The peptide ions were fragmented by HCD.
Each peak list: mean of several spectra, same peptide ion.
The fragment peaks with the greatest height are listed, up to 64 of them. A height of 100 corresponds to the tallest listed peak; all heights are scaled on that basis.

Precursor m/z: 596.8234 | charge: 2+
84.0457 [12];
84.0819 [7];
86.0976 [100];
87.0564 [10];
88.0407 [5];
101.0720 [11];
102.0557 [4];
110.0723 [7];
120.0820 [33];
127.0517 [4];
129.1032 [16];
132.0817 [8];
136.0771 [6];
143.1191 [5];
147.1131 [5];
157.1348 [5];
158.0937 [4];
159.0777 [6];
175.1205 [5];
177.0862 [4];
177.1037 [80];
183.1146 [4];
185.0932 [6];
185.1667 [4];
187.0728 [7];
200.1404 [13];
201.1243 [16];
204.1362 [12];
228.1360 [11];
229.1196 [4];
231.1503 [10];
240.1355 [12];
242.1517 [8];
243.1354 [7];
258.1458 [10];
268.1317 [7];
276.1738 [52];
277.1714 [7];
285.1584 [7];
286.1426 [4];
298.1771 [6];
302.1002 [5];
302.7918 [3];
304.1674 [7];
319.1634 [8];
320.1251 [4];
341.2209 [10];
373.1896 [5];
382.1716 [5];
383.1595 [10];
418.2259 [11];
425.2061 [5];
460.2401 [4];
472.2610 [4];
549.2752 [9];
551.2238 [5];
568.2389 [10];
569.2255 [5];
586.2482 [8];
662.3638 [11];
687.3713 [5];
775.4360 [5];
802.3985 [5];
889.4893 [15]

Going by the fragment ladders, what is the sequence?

The neutral mass calculated from the precursor m/z 596.8234 and charge 2+ is 1191.632 Da.

The y series is read from the C-terminus and starts from water plus a proton (19.018):
y1 147.1131: +128.0953 = K
y2 204.1362: +57.0231 = G
y3 319.1634: +115.0272 = D
y4 418.2259: +99.0625 = V
y5 549.2752: +131.0493 = M
y6 662.3638: +113.0886 = L/I
y8 889.4893: +227.1255 = a gap (could be A + R, or L/I + N, or Q + V, in either order)
Step from the last y ion to MH+: 303.15 = a gap (could be F + R, or M(+15.99) + R, in either order)

Stepping through the b ions from the N-terminus, beginning from a proton (1.007):
b2 304.1674: +303.1601 = a gap (could be F + R, in either order)
b 775.4360: +471.2686 = a gap, not read here

Partial sequence: (303.1601 Da)(227.1255 Da)LMVDGK. Any L could be I.

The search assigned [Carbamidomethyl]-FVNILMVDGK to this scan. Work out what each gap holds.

303.1601: [Carbamidomethyl]-FV, 303.158 by calculation
227.1255: NI, 227.127 by calculation
Peptide mass: 1191.632 Da (calculated).

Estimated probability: 99%
Assigned peaks:
y(1): 147.1131
y(2): 204.1362
y(3): 319.1634
y(4): 418.2259
y(5): 549.2752
y(6): 662.3638
y(8): 889.4893
b(2): 304.1674
b(6): 775.4360
y(1)-H2O: 129.1032
a(1): 177.1037
a(2): 276.1738
internal-NI-CO: 200.1404
internal-NI: 228.1360
internal-NIL: 341.2209
internal-NILM: 472.2610
imm. K-NH3: 84.0819
imm. L/I: 86.0976
imm. N: 87.0564
imm. D: 88.0407
imm. F: 120.0820